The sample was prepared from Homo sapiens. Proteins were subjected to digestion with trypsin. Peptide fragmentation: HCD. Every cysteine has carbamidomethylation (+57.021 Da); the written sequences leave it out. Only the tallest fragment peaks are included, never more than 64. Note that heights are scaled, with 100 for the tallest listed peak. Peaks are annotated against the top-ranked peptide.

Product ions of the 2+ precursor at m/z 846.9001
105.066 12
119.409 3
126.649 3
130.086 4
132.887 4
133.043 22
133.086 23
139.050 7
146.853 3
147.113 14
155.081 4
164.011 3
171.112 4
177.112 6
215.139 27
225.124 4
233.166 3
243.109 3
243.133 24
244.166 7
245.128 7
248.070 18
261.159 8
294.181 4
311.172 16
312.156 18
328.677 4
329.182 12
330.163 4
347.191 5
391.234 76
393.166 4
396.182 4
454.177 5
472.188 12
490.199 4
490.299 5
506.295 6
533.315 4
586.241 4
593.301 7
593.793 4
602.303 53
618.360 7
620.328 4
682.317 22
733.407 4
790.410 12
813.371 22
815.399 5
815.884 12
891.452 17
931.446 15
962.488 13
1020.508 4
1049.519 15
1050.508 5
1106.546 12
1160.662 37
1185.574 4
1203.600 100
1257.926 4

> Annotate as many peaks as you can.
147.113 [y1 +K], 294.181 [y2 +F], 391.234 [y3 +P], 490.299 [y4 +V], 618.360 [y5 +Q], 790.410 [y7 +GD], 891.452 [y8 +T], 962.488 [y9 +A], 1049.519 [y10 +S], 1106.546 [y11 +G], 1203.600 [y12 +P], 602.303 [y12^2], 682.317 [y13^2 +C], 243.133 [b2 +EL], 330.163 [b3 +S], 490.199 [b4 +C], 130.086 [y1-NH3], 1185.574 [y12-H2O], 593.301 [y12-H2O^2], 593.793 [y12-NH3^2], 225.124 [b2-H2O], 312.156 [b3-H2O], 472.188 [b4-H2O], 215.139 [a2], 155.081 [int. PG], 245.128 [int. PF], 248.070 [int. SC], 133.043 [imm C(cam)]

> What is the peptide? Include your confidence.
ELSCPGSATGDQVPFK - 99%